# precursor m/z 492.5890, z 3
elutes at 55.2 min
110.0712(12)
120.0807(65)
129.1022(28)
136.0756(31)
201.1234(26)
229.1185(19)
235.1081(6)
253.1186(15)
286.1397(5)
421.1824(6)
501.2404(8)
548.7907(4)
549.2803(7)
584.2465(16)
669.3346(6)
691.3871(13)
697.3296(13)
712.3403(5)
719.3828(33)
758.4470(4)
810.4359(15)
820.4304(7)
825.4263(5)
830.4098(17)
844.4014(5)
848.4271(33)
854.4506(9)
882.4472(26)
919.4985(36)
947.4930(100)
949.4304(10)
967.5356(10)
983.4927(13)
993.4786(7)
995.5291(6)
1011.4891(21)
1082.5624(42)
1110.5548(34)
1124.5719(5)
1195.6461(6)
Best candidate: VEGLKPGEHYIFS
Confidence in the match: 99%
Theoretical neutral mass: 1474.7456 Da; Mass error: -0.3 ppm; Explained intensity: 60%; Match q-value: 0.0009; Peptide ends: one end was not made by the enzyme
Identified fragments:
110.0712(12) (imm(H))
120.0807(65) (imm(F))
129.1022(28) (unassigned)
136.0756(31) (imm(Y))
201.1234(26) (a2)
229.1185(19) (b2)
235.1081(6) (y2-H2O)
253.1186(15) (y2)
286.1397(5) (b3)
421.1824(6) (PGEH internal)
501.2404(8) (unassigned)
548.7907(4) (unassigned)
549.2803(7) (unassigned)
584.2465(16) (PGEHY internal)
669.3346(6) (unassigned)
691.3871(13) (unassigned)
697.3296(13) (PGEHYI internal)
712.3403(5) (unassigned)
719.3828(33) (unassigned)
758.4470(4) (unassigned)
810.4359(15) (b8)
820.4304(7) (unassigned)
825.4263(5) (unassigned)
830.4098(17) (unassigned)
844.4014(5) (unassigned)
848.4271(33) (unassigned)
854.4506(9) (unassigned)
882.4472(26) (unassigned)
919.4985(36) (a9)
947.4930(100) (b9)
949.4304(10) (unassigned)
967.5356(10) (unassigned)
983.4927(13) (unassigned)
993.4786(7) (unassigned)
995.5291(6) (unassigned)
1011.4891(21) (unassigned)
1082.5624(42) (a10)
1110.5548(34) (b10)
1124.5719(5) (unassigned)
1195.6461(6) (unassigned)

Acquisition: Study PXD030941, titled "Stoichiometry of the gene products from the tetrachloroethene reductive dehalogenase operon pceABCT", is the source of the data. The peptides result from digestion with trypsin. Mass spectrometer: Orbitrap Exploris 480.